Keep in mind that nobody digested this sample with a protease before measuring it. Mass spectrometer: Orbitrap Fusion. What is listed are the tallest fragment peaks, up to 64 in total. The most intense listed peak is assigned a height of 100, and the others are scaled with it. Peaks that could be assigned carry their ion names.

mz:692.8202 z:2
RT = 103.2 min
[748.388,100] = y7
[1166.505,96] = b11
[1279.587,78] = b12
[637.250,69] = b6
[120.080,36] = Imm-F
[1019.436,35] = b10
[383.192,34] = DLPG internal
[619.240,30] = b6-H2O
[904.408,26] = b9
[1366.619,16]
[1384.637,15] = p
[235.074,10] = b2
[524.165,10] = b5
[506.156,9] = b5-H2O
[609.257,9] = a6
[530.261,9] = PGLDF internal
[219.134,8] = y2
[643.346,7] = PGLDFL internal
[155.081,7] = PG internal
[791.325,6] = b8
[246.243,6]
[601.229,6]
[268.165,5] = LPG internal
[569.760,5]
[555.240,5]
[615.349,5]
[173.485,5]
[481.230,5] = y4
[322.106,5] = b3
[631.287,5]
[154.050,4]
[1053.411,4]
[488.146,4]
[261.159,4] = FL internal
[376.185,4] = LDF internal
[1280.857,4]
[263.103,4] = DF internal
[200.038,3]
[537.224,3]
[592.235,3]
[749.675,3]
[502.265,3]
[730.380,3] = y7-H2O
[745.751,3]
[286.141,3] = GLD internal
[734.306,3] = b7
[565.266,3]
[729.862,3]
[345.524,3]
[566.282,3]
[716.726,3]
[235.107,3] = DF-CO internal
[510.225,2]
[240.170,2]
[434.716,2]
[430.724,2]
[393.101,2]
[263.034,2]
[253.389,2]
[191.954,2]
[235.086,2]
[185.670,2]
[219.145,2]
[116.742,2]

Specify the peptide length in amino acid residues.
13 residues.

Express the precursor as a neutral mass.
M = (m/z − 1.00728) × 2 = 1383.626 Da.

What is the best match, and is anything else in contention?
SM(ox)SSDLPGLDFLS
Probability: 99%